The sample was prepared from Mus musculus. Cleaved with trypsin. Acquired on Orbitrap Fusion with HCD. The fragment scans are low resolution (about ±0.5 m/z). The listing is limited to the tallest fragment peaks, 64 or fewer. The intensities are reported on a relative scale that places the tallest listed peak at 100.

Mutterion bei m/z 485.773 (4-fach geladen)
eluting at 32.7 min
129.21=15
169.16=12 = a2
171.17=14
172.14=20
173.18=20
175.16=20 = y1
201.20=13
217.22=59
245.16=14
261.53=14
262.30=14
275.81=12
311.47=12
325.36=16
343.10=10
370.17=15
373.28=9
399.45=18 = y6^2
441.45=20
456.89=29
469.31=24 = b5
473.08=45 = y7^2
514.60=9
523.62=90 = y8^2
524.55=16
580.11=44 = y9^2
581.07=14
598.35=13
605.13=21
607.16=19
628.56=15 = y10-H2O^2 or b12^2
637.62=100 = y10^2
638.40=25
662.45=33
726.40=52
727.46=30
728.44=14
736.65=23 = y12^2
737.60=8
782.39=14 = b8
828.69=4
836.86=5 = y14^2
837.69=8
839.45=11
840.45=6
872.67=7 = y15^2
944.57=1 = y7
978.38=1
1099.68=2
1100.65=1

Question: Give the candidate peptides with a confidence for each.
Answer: VPASNPTDITFLKPQRR
Match confidence: high
Not ruled out: none

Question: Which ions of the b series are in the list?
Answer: b5 and b8.